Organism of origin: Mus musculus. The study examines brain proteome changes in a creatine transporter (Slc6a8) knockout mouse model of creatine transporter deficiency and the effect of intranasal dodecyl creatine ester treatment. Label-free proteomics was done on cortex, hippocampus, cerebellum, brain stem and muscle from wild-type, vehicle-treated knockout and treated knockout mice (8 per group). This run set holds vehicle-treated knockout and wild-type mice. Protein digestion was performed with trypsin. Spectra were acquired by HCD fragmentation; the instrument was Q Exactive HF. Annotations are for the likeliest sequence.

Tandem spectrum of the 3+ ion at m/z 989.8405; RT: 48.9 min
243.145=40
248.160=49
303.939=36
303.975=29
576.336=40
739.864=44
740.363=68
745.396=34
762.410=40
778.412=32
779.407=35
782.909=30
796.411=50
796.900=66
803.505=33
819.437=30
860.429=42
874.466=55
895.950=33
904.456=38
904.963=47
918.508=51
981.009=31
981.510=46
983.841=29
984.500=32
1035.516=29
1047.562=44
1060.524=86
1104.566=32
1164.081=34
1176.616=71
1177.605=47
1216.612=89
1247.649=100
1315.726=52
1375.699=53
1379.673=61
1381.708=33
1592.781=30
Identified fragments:
248.160 → y2
576.336 → y5
739.864 → b13++
740.363 → b13++ 13C
778.412 → b7
796.411 → b14++
803.505 → y7
860.429 → b15++
895.950 → b16++
918.508 → y8
983.841 → prec-NH3+++
1047.562 → y9
1176.616 → y10
1247.649 → y11
1375.699 → y12
Possible peptides:
1) KALQEAHQQTLDDLQAEEDKVNTLTK with an M+1 precursor, 85%
Mods: none
Formula: C125H208N36O47
Monoisotopic mass: 2965.4993 Da
Bonds covered: 10 of 25
Order not shown by the fragments: K1-H7, Q8-D13, K20-V21, N22-L24, T25-K26